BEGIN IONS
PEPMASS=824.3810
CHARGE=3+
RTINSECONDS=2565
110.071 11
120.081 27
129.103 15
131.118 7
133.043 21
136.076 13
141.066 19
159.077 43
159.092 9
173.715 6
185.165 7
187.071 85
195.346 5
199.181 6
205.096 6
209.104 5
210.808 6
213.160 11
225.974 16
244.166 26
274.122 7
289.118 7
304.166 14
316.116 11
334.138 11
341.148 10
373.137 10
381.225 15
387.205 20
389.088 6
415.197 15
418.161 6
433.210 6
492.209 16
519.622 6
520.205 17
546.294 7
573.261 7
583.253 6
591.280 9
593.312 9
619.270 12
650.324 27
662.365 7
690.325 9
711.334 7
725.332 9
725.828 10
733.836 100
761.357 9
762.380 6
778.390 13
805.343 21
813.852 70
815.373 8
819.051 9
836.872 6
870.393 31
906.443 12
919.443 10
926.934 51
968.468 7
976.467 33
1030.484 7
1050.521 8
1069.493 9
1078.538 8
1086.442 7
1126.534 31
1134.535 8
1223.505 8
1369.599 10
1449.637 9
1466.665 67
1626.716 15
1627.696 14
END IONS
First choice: GEEGFVLLC(+57.02)PNEGYQQGPDHPK
ID confidence: very high
Calculated monoisotopic mass: 2470.1223 Da
Precursor mass error: -0.5 ppm
Share of listed intensity explained: 79%
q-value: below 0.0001
Order taken from the database: G1-E2, N11-E12, P18-D19, P21-K22
Explained peaks:
  110.071 immonium H
  120.081 immonium F
  129.103 y1-H2O
  133.043 immonium C(cam)
  136.076 immonium Y
  159.077 a2
  185.165 internal-VL-CO
  187.071 b2
  205.096 internal-GF
  213.160 internal-VL
  244.166 y2
  274.122 internal-LC(+57.02)
  304.166 internal-GFV
  316.116 b3
  334.138 internal-EGF
  341.148 internal-PNE
  373.137 b4
  381.225 y3
  387.205 internal-LLC(+57.02)
  433.210 internal-EGFV
  492.209 a5
  520.205 b5
  591.280 a6
  593.312 y5
  619.270 b6
  650.324 y6
  725.332 y13-NH3 2+
  725.828 y13-NH3 2+ isotope
  733.836 y13 2+
  761.357 y7-NH3
  778.390 y7
  805.343 y14-NH3 2+
  813.852 y14 2+
  870.393 y15 2+
  906.443 y8
  926.934 y16 2+
  976.467 y17 2+
  1069.493 y9
  1126.534 y10
  1134.535 y20-NH3 2+
  1369.599 y12
  1449.637 y13-NH3
  1466.665 y13
  1626.716 y14

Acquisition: The sample analysed here came from Scophthalmus maximus. The protein sample was treated with trypsin for digestion. Precursors were fragmented using HCD; instrument: Q Exactive HF.